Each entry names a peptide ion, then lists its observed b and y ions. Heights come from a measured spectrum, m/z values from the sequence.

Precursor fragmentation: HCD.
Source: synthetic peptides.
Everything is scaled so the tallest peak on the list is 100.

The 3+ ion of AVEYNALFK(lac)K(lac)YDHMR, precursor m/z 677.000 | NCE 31
171.113 : 100 <b2>; 175.119 : 72 <y1>; 300.155 : 23 <b3>; 306.159 : 20 <y2>; 361.158 : 5 <y5^2>; 443.218 : 43 <y3>; 558.245 : 20 <y4>; 561.274 : 12 <y7^2>; 634.808 : 12 <y8^2>; 654.845 : 9 <b10^2>;
691.350 : 16 <y9^2>; 721.309 : 41 <y5>; 726.869 : 18 <y10^2>; 783.890 : 27 <y11^2>; 865.422 : 8 <y12^2>; 908.451 : 1 <b8>; 921.425 : 62 <y6>; 929.943 : 32 <y13^2>; 1121.541 : 52 <y7>; 1268.609 : 45 <y8>;
1308.683 : 1 <b10>; 1381.693 : 23 <y9>; 1452.730 : 7 <y10>; 1566.773 : 2 <y11>

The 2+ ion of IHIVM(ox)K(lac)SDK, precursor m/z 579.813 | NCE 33
147.113 : 7 <y1>; 251.150 : 100 <b2>; 262.140 : 5 <y2>; 349.172 : 7 <y3>; 364.234 : 28 <b3>; 449.247 : 1 <b7^2>; 463.303 : 3 <b4>; 523.271 : 60 <y8^2>; 549.288 : 9 <y4>; 610.338 : 2 <b5>;
696.323 : 12 <y5>; 795.392 : 38 <y6>; 810.454 : 2 <b6>; 897.486 : 1 <b7>; 908.476 : 63 <y7>; 1012.513 : 1 <b8>; 1045.535 : 4 <y8>

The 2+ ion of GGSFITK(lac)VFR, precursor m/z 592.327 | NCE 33
115.050 : 1 <b2>; 175.119 : 14 <y1>; 202.082 : 10 <b3>; 322.187 : 12 <y2>; 349.151 : 8 <b4>; 361.713 : 3 <y5^2>; 418.255 : 2 <y6^2>; 421.256 : 12 <y3>; 462.235 : 2 <b5>; 621.372 : 20 <y4>;
722.420 : 100 <y5>; 835.504 : 62 <y6>; 982.572 : 12 <y7>; 1069.604 : 2 <y8>

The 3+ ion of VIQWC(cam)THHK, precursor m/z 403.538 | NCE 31
147.113 : 97 <y1>; 213.160 : 42 <b2>; 284.172 : 47 <y2>; 341.218 : 5 <b3>; 341.658 : 15 <y5^2>; 421.231 : 21 <y3>; 434.698 : 40 <y6^2>; 463.221 : 3 <b7^2>; 498.727 : 54 <y7^2>; 522.278 : 43 <y4>;
555.269 : 71 <y8^2>; 682.309 : 100 <y5>; 868.388 : 58 <y6>; 925.435 : 1 <b7>; 996.447 : 4 <y7>

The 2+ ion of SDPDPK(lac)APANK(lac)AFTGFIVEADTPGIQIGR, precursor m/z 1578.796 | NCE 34
175.119 : 23 <y1>; 232.140 : 20 <y2>; 345.224 : 10 <y3>; 473.283 : 17 <y4>; 643.389 : 9 <y6>; 712.315 : 15 <b6>; 740.441 : 61 <y7>; 783.352 : 36 <b7>; 841.489 : 100 <y8>; 956.516 : 9 <y9>;
1027.553 : 26 <y10>; 1156.596 : 30 <y11>; 1255.664 : 28 <y12>; 1572.838 : 22 <y15>; 1673.886 : 20 <y16>; 1820.954 : 9 <y17>; 1891.991 : 10 <y18>

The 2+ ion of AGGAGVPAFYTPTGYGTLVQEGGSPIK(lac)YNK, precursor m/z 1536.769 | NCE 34
186.087 : 18 <b3>; 261.156 : 44 <y2>; 314.146 : 70 <b5>; 413.214 : 53 <b6>; 424.219 : 72 <y3>; 624.335 : 100 <y4>; 834.472 : 96 <y6>; 1035.547 : 72 <y9>; 1164.589 : 41 <y10>; 1391.717 : 37 <y12>

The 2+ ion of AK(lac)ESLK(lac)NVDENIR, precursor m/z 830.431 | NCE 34
175.119 : 26 <y1>; 272.160 : 83 <b2>; 288.203 : 6 <y2>; 401.203 : 39 <b3>; 402.246 : 21 <y3>; 488.235 : 12 <b4>; 530.275 : 9 <y8^2>; 531.289 : 38 <y4>; 601.319 : 4 <b5>; 646.315 : 41 <y5>;
745.384 : 21 <y6>; 859.427 : 100 <y7>; 1059.543 : 91 <y8>; 1172.627 : 37 <y9>; 1259.659 : 96 <y10>; 1388.702 : 94 <y11>